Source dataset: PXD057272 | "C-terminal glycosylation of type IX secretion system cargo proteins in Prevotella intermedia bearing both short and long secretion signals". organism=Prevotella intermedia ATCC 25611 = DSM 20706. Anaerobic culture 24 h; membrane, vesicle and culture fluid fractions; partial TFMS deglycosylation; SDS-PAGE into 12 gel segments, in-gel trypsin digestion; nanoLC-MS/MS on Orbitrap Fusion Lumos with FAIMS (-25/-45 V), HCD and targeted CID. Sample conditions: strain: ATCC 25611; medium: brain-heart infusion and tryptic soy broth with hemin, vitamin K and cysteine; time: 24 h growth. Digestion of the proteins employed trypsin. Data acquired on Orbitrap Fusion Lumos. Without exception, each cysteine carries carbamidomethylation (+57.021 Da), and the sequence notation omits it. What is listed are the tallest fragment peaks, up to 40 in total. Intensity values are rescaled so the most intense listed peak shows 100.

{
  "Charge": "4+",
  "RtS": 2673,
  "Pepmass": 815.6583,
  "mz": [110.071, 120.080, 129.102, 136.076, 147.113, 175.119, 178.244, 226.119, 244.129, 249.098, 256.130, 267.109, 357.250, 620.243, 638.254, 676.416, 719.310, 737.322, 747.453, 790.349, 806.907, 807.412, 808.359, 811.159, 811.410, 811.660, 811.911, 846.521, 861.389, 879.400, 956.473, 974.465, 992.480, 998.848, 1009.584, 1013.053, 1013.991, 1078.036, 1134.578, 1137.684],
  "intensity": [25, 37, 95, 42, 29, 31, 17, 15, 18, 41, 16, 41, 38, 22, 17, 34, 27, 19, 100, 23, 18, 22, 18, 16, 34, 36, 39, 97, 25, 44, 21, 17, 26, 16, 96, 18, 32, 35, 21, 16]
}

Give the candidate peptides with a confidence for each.
EHNEQVAAILKDEEASENDKYVALQFLR (prob. 0.99)

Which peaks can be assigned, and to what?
[(175.119, "y1"), (676.416, "y5"), (747.453, "y6"), (846.521, "y7"), (1009.584, "y8"), (1137.684, "y9"), (956.473, "y16++"), (1013.991, "y17++"), (1078.036, "y18++"), (1134.578, "y19++"), (267.109, "b2"), (638.254, "b5"), (737.322, "b6"), (808.359, "b7"), (879.400, "b8"), (992.480, "b9"), (249.098, "b2-H2O"), (620.243, "b5-H2O"), (719.310, "b6-H2O"), (790.349, "b7-H2O"), (861.389, "b8-H2O"), (974.465, "b9-H2O"), (811.159, "precursor-H2O++++"), (811.410, "precursor-NH3++++"), (244.129, "internal KD"), (110.071, "Imm-H"), (120.080, "Imm-F"), (136.076, "Imm-Y"), (811.660, "precursor-NH3++++ isotope"), (811.911, "precursor-NH3++++ 2nd isotope")]

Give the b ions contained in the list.
b2, b5, b6, b7, b8 and b9.

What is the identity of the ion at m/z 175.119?
The signal at m/z 175.119 corresponds to y1, namely the last residue (R), charge 1+.

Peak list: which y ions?
y1, y5, y6, y7, y8, y9, y16, y17, y18 and y19.